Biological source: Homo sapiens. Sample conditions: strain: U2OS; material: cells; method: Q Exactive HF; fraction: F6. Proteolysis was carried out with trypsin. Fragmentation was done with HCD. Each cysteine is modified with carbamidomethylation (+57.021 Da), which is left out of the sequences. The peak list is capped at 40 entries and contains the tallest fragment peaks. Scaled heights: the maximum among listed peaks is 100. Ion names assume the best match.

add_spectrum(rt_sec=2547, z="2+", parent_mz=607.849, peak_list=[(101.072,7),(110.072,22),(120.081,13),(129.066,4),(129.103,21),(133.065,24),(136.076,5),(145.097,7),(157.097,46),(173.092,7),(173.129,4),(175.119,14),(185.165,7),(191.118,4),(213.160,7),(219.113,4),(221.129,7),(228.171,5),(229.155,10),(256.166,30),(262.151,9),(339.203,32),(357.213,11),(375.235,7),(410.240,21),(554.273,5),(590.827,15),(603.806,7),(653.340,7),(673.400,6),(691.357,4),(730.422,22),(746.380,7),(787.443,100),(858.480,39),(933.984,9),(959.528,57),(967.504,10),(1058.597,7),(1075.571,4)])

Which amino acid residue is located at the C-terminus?
Residue: arginine (R).

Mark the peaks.
- 787.44: y8
- 959.53: y10
- 157.10: b1
- 858.48: y9
- 339.20: b3-H2O
- 256.17: b2
- 730.42: y7
- 129.10: a1
- 410.24: b4-H2O
- 175.12: y1
- 357.21: b3
- 262.15: y2
- 375.24: y3
- 1058.60: y11
- 145.10: internal TA-CO
- 173.09: internal TA
- 101.07: immonium Q
- 673.40: y6
- 228.17: a2
- 129.07: internal AG

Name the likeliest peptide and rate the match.
[Carbamyl]-LVTAGGGQILSR
ID confidence: 0.99

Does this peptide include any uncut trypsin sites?
There are none.

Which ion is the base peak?
The identity of the m/z 787.443 peak is y8: the last 8 residues (GGGQILSR), charge 1+.

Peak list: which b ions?
b1, b2 and b3.